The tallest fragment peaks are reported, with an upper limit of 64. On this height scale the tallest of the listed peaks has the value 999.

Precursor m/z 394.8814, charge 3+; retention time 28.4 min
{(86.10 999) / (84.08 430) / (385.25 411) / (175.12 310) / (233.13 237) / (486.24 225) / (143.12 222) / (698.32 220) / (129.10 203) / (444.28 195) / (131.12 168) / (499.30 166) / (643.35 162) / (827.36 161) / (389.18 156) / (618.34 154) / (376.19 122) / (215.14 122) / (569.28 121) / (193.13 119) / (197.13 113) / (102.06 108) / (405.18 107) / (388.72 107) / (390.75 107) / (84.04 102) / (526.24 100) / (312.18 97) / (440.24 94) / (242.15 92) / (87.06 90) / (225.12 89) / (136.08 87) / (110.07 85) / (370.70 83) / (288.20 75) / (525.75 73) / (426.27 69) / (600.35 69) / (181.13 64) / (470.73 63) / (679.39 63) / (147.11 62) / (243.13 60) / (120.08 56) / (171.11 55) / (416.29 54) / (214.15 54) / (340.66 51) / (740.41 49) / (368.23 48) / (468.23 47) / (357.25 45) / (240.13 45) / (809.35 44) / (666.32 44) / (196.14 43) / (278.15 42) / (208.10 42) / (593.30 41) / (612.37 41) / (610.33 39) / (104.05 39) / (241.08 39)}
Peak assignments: y1 = 175.12, y2 = 288.20, y3 = 385.25, y3 2+ = 193.13, y4 = 499.30, y5 = 600.35, b3 = 389.18, b4 = 486.24, y3-NH3 = 368.23, y6-H2O = 679.39, y7-H2O 2+ = 388.72, b2-H2O = 240.13, b4-H2O = 468.23, b6-H2O = 666.32, immonium E-H2O = 84.04, immonium K-NH3 = 84.08, immonium L/I = 86.10, immonium N = 87.06, immonium E = 102.06, immonium M = 104.05
Assignment: KEMPPTNPIR
Match probability: 0.99
Close rivals: nothing close
PTMs: none
Elemental formula: C51H87N15O15S
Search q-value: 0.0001
Measured neutral mass: 1181.622 Da
Stretches of unproven order: K1-M3
Likely interfering peptide: LQLEEEQHR, 3+, precursor 394.54. Ions: b2 = 242.15, y2 = 312.18, y3 = 440.24, y4 = 569.28, y5 = 698.32, y6 = 827.36

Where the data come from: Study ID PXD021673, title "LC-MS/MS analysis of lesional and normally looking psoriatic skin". The sample originates from Homo sapiens. Conditions of this sample: material: healthy skin; clinical group: healthy volunteer. Enzyme used for proteolysis: trypsin. Acquisition details: instrument Q Exactive, fragmentation HCD.